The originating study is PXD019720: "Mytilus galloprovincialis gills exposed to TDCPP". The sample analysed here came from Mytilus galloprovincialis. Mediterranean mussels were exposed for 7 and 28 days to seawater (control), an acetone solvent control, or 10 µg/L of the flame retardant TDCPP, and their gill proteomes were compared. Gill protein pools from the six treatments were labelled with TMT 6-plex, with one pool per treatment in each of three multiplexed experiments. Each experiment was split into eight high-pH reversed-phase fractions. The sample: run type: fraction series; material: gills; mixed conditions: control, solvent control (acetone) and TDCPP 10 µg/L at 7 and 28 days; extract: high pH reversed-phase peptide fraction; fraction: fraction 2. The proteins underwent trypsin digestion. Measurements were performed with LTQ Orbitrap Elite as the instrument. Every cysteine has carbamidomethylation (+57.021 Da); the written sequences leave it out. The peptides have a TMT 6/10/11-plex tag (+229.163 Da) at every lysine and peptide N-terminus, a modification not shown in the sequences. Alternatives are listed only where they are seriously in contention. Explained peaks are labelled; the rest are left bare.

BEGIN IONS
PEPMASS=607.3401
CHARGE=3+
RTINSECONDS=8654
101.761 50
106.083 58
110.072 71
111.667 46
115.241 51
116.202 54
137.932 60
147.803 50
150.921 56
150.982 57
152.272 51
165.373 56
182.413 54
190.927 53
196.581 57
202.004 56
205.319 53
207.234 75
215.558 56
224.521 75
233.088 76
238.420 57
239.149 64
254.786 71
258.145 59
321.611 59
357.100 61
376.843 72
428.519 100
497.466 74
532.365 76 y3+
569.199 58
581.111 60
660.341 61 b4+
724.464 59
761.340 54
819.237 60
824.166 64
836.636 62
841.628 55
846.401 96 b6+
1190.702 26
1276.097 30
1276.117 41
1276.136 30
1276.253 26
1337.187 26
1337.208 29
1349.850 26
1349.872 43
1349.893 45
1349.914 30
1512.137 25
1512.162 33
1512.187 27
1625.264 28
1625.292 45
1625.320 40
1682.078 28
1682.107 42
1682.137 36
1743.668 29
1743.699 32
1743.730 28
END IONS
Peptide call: TAEEADSLLEGVK (confidence 90%)
Modified residues: only the fixed ones; Mass error: +0.2 ppm; Explained intensity: 7%; Bonds covered: 3 of 12; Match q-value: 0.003; Taxon: Mytilus galloprovincialis